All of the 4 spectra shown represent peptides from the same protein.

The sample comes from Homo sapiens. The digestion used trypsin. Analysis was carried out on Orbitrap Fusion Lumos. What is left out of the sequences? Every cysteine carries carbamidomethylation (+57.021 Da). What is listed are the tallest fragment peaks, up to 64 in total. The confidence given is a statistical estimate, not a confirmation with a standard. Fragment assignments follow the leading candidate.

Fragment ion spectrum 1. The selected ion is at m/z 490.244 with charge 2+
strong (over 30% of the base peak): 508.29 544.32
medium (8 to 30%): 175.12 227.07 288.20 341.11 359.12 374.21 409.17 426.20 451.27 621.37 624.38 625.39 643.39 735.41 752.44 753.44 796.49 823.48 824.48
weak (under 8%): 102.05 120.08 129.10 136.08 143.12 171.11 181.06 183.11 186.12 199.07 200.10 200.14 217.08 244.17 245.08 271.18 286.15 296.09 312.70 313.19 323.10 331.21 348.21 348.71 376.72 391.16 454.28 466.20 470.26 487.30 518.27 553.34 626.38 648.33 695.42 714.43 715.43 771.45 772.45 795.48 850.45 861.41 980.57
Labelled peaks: 175.12 -> y1 | 288.20 -> y2 | 451.27 -> y3 | 508.29 -> y4 | 621.37 -> y5 | 735.41 -> y6 | 850.45 -> y7 | 245.08 -> b2 | 359.12 -> b3 | 271.18 -> y2-NH3 | 227.07 -> b2-H2O | 341.11 -> b3-H2O | 102.05 -> a1 | 217.08 -> a2 | 143.12 -> IG-CO internal | 171.11 -> IG internal | 136.08 -> imm. Y
What it could be:
#1 EDNIGYLR	0.99

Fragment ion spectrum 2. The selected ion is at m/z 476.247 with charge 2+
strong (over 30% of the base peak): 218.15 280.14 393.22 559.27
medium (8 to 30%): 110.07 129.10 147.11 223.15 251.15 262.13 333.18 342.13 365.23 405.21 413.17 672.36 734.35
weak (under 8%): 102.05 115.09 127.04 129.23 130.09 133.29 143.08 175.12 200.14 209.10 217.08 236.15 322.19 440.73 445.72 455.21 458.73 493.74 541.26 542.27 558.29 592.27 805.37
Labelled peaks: 147.11 -> y1 | 218.15 -> y2 | 333.18 -> y3 | 559.27 -> y5 | 672.36 -> y6 | 405.21 -> y7^2+ | 440.73 -> y8^2+ | 143.08 -> b2 | 280.14 -> b3 | 393.22 -> b4 | 734.35 -> b7 | 129.10 -> y1-H2O | 130.09 -> y1-NH3 | 200.14 -> y2-H2O | 541.26 -> y5-H2O | 262.13 -> b3-H2O | 115.09 -> a2 | 365.23 -> a4 | 209.10 -> AH internal | 223.15 -> HI-CO internal | 251.15 -> HI internal | 322.19 -> AHI internal | 342.13 -> PEN[Deamidated] internal | 413.17 -> PEN[Deamidated]A internal | 455.21 -> IPEN[Deamidated] internal | 102.05 -> imm. E | 110.07 -> imm. H
What it could be:
#1 AAHIPEN[Deamidated]AK	0.99

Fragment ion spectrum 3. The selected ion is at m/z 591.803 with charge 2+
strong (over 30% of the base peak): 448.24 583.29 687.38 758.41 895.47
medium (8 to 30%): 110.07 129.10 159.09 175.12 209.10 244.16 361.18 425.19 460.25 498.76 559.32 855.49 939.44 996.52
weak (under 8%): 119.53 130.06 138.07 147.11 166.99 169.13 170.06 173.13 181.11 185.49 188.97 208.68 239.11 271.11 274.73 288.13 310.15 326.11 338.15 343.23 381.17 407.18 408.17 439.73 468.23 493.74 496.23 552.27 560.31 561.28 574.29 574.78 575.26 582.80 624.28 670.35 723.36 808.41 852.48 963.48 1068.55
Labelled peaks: 175.12 -> y1 | 361.18 -> y3 | 460.25 -> y4 | 559.32 -> y5 | 687.38 -> y6 | 758.41 -> y7 | 895.47 -> y8 | 448.24 -> y8^2+ | 996.52 -> y9 | 498.76 -> y9^2+ | 288.13 -> b2 | 425.19 -> b3 | 496.23 -> b4 | 624.28 -> b5 | 723.36 -> b6 | 670.35 -> y6-NH3 | 439.73 -> y8-NH3^2+ | 407.18 -> b3-H2O | 468.23 -> a4 | 582.80 -> p-H2O^2+ | 583.29 -> p-NH3^2+ | 181.11 -> HA-CO internal | 209.10 -> HA internal | 239.11 -> TH internal | 310.15 -> THA internal | 110.07 -> imm. H | 159.09 -> imm. W
What it could be:
#1 WTHAQVVGER	0.99

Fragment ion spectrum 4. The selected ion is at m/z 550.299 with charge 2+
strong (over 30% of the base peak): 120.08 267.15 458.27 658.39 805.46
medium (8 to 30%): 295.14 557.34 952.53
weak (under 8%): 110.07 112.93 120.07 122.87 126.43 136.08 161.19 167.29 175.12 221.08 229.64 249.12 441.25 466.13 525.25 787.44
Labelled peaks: 175.12 -> y1 | 458.27 -> y4 | 229.64 -> y4^2+ | 557.34 -> y5 | 658.39 -> y6 | 805.46 -> y7 | 952.53 -> y8 | 295.14 -> b2 | 441.25 -> y4-NH3 | 787.44 -> y7-H2O | 525.25 -> b4-H2O | 267.15 -> a2 | 249.12 -> FT internal | 120.08 -> imm. F
What it could be:
#1 FFFTVPVSR	0.99

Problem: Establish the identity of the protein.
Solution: Retinol-binding protein 3 (RBP3, P10745).

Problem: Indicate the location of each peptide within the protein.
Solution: FFFTVPVSR (276-284), AAHIPENAK (1000-1008), EDNIGYLR (1039-1046), WTHAQVVGER (1123-1132).

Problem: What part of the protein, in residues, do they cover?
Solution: They cover 3% of the protein, 36 of its 1247 residues.